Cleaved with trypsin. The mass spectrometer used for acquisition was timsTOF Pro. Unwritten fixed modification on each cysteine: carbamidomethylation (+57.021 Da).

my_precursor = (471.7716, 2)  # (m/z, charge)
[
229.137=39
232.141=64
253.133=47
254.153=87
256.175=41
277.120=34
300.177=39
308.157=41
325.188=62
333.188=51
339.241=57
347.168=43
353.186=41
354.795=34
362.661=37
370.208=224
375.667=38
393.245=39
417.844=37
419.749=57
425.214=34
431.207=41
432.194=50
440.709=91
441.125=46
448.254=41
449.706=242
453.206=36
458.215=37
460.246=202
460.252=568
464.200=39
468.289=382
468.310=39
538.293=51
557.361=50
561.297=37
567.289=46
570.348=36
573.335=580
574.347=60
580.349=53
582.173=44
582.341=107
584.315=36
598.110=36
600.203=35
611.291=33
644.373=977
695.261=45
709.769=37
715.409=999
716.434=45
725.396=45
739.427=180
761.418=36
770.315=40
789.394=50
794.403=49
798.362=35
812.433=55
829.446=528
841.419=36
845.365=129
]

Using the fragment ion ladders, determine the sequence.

The uncharged mass of the precursor at m/z 471.7716 (2+) is 941.529 Da.

y-ion series, C-terminus onward, starting at 19.018 (water plus a proton):
y2 232.141: +213.123 = a gap consistent with G + R, or N + V
y3 347.168: +115.027 = D
y4 460.252: +113.084 = L/I
y5 573.335: +113.083 = L/I
y6 644.373: +71.038 = A
y7 715.409: +71.036 = A
y8 829.446: +114.037 = N
Taking the last y ion from MH+ leaves 113.09 = L/I

The steps fix LNAALLD[gap 213.123], where a mass stands for residues that they leave open. Leu and Ile weigh the same, so both are written L.

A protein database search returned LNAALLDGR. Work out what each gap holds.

213.123 Da is GR, whose residues add up to 213.123.
Its calculated mass is 941.529 Da, and the precursor gives 941.529.

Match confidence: 0.99
Matched peaks:
232.141: y2
347.168: y3
460.252: y4
573.335: y5
644.373: y6
715.409: y7
829.446: y8
370.208: b4
812.433: y8-NH3
353.186: b4-NH3